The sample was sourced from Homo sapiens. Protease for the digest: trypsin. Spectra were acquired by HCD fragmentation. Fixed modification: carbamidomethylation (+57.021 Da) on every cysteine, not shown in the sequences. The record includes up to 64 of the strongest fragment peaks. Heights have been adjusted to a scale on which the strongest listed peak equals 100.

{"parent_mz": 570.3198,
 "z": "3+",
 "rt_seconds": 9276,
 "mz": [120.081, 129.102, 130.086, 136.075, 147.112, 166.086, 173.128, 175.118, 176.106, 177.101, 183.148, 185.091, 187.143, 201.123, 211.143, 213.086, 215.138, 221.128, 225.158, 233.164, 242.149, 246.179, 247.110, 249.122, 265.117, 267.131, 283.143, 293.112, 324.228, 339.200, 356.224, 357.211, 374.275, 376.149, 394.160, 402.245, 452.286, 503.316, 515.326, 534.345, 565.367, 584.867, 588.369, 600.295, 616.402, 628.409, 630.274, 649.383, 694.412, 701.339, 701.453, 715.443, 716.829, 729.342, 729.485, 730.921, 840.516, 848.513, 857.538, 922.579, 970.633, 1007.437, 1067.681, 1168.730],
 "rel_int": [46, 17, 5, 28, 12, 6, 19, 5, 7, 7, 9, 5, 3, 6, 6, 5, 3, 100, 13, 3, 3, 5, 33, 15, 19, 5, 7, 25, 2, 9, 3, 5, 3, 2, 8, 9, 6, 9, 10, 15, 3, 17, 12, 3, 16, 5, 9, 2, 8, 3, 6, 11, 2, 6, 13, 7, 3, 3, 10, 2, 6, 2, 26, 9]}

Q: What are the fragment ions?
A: 147.112 -> y1 +K, 246.179 -> y2 +V, 374.275 -> y3 +K, 503.316 -> y4 +E, 616.402 -> y5 +L, 729.485 -> y6 +L, 857.538 -> y7 +Q, 970.633 -> y8 +L, 1067.681 -> y9 +P, 534.345 -> y9 2+, 1168.730 -> y10 +T, 584.867 -> y10 2+, 649.383 -> y11 2+ +E, 730.921 -> y12 2+ +Y, 249.122 -> b2 +TF, 129.102 -> y1-H2O, 130.086 -> y1-NH3, 840.516 -> y7-NH3, 221.128 -> a2, 183.148 -> int. PL-CO, 211.143 -> int. PL, 242.149 -> int. LQ, 265.117 -> int. YE-CO, 293.112 -> int. YE, 339.200 -> int. PLQ, 357.211 -> int. EKV, 376.149 -> int. YET-H2O, 394.160 -> int. YET, 452.286 -> int. PLQL, 565.367 -> int. PLQLL, 694.412 -> int. PLQLLE, 120.081 -> immonium F, 136.075 -> immonium Y

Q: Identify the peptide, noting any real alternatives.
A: TFYETPLQLLEKVK (0.99)